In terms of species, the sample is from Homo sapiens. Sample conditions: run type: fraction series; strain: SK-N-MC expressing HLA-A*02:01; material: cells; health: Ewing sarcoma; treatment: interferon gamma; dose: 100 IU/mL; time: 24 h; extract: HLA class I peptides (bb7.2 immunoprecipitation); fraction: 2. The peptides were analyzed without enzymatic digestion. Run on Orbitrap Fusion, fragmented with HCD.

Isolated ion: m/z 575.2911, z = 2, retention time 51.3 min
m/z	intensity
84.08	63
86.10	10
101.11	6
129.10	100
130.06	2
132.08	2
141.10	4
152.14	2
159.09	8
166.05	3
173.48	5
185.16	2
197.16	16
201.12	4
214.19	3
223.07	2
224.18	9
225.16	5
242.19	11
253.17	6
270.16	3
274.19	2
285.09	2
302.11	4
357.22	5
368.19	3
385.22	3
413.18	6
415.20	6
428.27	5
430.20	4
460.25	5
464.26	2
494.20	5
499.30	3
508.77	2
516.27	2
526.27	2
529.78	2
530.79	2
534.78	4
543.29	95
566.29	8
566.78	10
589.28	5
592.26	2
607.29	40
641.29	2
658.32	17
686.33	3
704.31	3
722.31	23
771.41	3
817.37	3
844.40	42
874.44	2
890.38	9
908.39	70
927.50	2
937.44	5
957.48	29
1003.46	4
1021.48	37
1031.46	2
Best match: KLWDIRDGM[+15.9949] (confidence 90%); or KLWDVREGM[+15.9949] (confidence 5%)
Chemical formula: C50H80N14O15S; Calculated monoisotopic mass: 1148.5648 Da; Error: +2.4 ppm; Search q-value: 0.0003; Source protein: Guanine nucleotide-binding protein subunit beta-4 (GNB4, Q9HAV0); Position in protein: 209-217; Organism: Homo sapiens; Measured neutral mass: 1148.568 Da
Explained peaks (best match): imm K-NH3 (84.08); imm L/I (86.10); a1 (101.11); imm W (159.09); y1 (166.05); a2 (214.19); y2 (223.07); b2-H2O (224.18); b2-NH3 (225.16); b2 (242.19); internal WD (302.11); internal DIR (385.22); internal LWD (415.20); b3 (428.27); y4-CH4SO (430.20); b7++ (464.26); y4 (494.20); b4-NH3 (526.27); b4 (543.29); precursor-H2O++ (566.29); precursor-NH3++ (566.78); y5-H2O (589.28); y5 (607.29); y6-CH4SO (658.32); y6-H2O (704.31); y6 (722.31); y7-CH4SO (844.40); y7-H2O (890.38); y7 (908.39); b7 (927.50); y8-CH4SO (957.48); y8-H2O (1003.46); y8 (1021.48)